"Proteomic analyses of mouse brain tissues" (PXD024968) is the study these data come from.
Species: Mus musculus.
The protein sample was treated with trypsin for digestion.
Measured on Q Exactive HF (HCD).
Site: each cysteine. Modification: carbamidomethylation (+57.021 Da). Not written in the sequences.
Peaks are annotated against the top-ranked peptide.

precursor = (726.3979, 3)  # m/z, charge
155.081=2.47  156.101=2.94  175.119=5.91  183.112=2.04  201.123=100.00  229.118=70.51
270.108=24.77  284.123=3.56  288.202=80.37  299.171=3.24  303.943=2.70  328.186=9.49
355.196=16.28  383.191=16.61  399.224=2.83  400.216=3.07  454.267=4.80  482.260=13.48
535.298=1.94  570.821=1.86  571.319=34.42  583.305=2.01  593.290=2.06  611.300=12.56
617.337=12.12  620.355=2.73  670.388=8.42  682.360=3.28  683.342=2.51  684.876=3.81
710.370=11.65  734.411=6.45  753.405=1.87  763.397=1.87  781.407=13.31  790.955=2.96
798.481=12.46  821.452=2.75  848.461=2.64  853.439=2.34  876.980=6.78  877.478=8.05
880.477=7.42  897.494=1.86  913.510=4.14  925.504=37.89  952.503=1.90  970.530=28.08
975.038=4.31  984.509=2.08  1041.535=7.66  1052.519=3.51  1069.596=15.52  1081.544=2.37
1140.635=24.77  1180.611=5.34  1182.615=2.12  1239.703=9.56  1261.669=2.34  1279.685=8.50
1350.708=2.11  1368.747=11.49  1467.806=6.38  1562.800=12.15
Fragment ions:
175.119 y(1)
288.202 y(2)
571.319 y(5)
670.388 y(6)
798.481 y(7)
913.510 y(8)
970.530 y(9)
1069.596 y(10)
535.298 y(10)++
1140.635 y(11)
570.821 y(11)++
1239.703 y(12)
620.355 y(12)++
1368.747 y(13)
684.876 y(13)++
1467.806 y(14)
734.411 y(14)++
790.955 y(15)++
848.461 y(16)++
876.980 y(17)++
925.504 y(18)++
617.337 y(18)+++
975.038 y(19)++
229.118 b(2)
328.186 b(3)
482.260 b(5)
710.370 b(7)
201.123 a(2)
454.267 a(5)
155.081 internal-PG
270.108 internal-PGD
284.123 internal-PAD
383.191 internal-PGDI
399.224 internal-VEVA
400.216 internal-VGDK
611.300 internal-PGDIVE
877.478 y(17)++ M+1
Top hit: DIVPGDIVEVAVGDKVPADIR (confidence 50%) / DIVPGDIVEVAVGDKVPADLR (confidence 50%)
Measured neutral mass: 2176.172 Da